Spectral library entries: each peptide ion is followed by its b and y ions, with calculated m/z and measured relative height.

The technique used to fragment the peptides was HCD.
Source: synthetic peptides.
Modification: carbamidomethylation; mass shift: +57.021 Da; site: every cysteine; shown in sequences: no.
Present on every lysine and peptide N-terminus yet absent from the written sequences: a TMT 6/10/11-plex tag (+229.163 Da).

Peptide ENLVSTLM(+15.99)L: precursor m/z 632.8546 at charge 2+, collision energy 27
279.137 100 y2
392.221 11 y3
473.256 3 b2
493.269 6 y4
580.301 5 y5
586.340 18 b3
685.408 61 b4
772.440 22 b5
873.488 46 b6
986.572 50 b7

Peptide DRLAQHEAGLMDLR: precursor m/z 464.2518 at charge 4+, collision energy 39
175.119 52 y1
251.153 6 b2(2+)
288.203 100 y2
317.517 6 b6(3+)
343.213 5 b4(2+)
345.197 8 b1
360.531 18 b7(3+)
384.210 12 b8(3+)
403.230 24 y3
407.243 51 b5(2+)
475.772 70 b6(2+)
534.270 25 y4
540.293 34 b7(2+)
575.812 18 b8(2+)
604.323 43 b9(2+)
647.354 8 y5
685.419 3 b4
704.376 15 y6
775.413 9 y7
813.478 10 b5

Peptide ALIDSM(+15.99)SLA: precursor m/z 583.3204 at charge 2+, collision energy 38
203.139 12 y2
301.207 15 b1
414.291 43 b2
527.375 53 b3
642.402 100 b4
729.434 63 b5
876.470 21 b6
963.502 21 b7

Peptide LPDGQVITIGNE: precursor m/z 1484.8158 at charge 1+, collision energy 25
343.254 27 b1
440.307 2 b2
533.257 3 y5
555.334 100 b3
612.355 6 b4
646.341 3 y6
740.414 27 b5
839.482 60 b6
930.489 4 y9
952.567 93 b7
1053.614 61 b8
1142.569 58 y11
1166.698 100 b9
1223.720 15 b10
1337.763 16 b11

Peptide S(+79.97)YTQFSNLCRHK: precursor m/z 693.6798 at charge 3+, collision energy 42
257.171 15 y2(2+)
335.222 5 y3(2+)
376.276 100 y1
397.169 16 b1
415.237 6 y4(2+)
471.779 5 y5(2+)
513.335 69 y2
528.800 8 y6(2+)
572.316 9 y7(2+)
645.851 8 y8(2+)
709.880 12 y9(2+)
760.404 12 y10(2+)
789.338 3 b4
829.466 7 y4
841.935 10 y11(2+)
942.550 3 y5
1056.593 3 y6
1143.625 5 y7
1290.694 5 y8

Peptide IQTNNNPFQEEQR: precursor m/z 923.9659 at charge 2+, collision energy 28
175.119 34 y1
303.178 82 y2
343.254 100 b1
432.220 32 y3
471.313 57 b2
561.263 15 y4
572.361 23 b3
686.403 18 b4
689.321 12 y5
800.446 24 b5
836.390 4 y6
914.489 84 b6
933.442 55 y7
1011.542 3 b7
1047.485 14 y8
1158.610 12 b8
1286.669 10 b9
1376.619 17 y11
1415.712 10 b10
1504.677 23 y12
1544.754 10 b11
1672.813 3 b12

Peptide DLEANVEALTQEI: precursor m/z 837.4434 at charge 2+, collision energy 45
132.102 8 y1
345.197 23 b1
458.281 17 b2
587.324 52 b3
658.361 34 b4
772.404 100 b5
871.472 20 b6
1000.515 23 b7
1071.552 9 b8

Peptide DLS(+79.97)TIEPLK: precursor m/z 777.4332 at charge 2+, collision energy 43
345.197 100 b1
376.276 72 y1
458.281 18 b2
489.360 8 y2
586.413 74 y3
715.455 13 y4

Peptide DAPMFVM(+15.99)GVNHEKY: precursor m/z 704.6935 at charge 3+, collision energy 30
182.081 6 y1
345.197 18 b1
403.224 51 y4(2+)
416.234 36 b2
460.245 35 y5(2+)
513.287 7 b3
538.290 31 y7(2+)
539.339 58 y2
611.808 14 y8(2+)
644.328 61 b4
661.342 9 y9(2+)
668.382 76 y3
722.849 10 b11(2+)
734.876 4 y10(2+)
787.371 6 b12(2+)
791.396 100 b5
805.441 37 y4
848.923 6 y12(2+)
884.442 7 y13(2+)
890.464 50 b6
919.484 48 y5
1037.500 6 b7
1075.573 19 y7
1094.521 6 b8
1193.590 7 b9
1307.633 4 b10

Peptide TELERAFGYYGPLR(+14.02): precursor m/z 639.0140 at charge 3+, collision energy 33
189.135 100 y1
302.219 3 y2
310.182 3 y5(2+)
331.218 8 b1
399.271 9 y3
429.748 46 b5(2+)
456.293 34 y4
460.260 24 b2
465.266 9 b6(2+)
538.801 10 b7(2+)
567.311 11 b8(2+)
573.345 22 b3
607.327 39 y10(2+)
619.356 40 y5
648.843 36 b9(2+)
671.849 2 y11(2+)
702.387 23 b4
728.391 25 y12(2+)
730.375 16 b10(2+)
758.885 77 b11(2+)
782.420 12 y6
792.912 8 y13(2+)
807.412 20 b12(2+)
839.441 30 y7
863.954 51 b13(2+)
986.509 11 y8
1057.547 15 y9
1516.763 2 b11

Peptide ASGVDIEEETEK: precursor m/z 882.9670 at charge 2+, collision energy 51
301.207 78 b1
376.276 27 y1
388.239 59 b2
445.261 73 b3
505.318 8 y2
544.329 21 b4
606.366 5 y3
659.356 100 b5
735.409 1 y4
772.440 6 b6
901.483 5 b7
1030.525 1 b8

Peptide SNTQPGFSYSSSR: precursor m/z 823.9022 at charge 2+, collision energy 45
175.119 88 y1
262.151 19 y2
317.202 69 b1
349.183 15 y3
431.245 86 b2
436.215 19 y4
532.293 72 b3
599.278 19 y5
660.351 100 b4
686.310 15 y6
757.404 3 b5
814.426 23 b6
833.379 7 y7
890.400 8 y8
961.494 8 b7
987.453 49 y9
1048.526 4 b8
1115.512 5 y10
1216.559 3 y11

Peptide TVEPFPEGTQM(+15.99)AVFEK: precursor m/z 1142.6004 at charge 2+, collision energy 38
331.218 67 b1
376.276 49 y1
430.286 54 b2
505.318 22 y2
559.329 100 b3
652.387 44 y3
656.382 20 b4
741.379 3 y11(2+)
751.455 14 y4
803.450 33 b5
822.492 15 y5
969.528 1 y6
1029.545 6 b7
1086.567 3 b8
1187.615 3 b9
1315.673 2 b10

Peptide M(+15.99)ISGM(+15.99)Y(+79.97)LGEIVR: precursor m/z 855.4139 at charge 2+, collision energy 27
175.119 100 y1
274.187 25 y2
377.206 61 b1
387.271 45 y3
490.290 56 b2
516.314 5 y4
573.336 11 y5
577.322 26 b3
634.343 5 b4
686.420 6 y6
781.379 6 b5
929.449 4 y7
1024.408 4 b6
1133.506 13 y9
1137.492 6 b7
1194.514 5 b8
1220.538 26 y10
1323.556 10 b9
1333.622 20 y11
1436.640 7 b10
1535.709 20 b11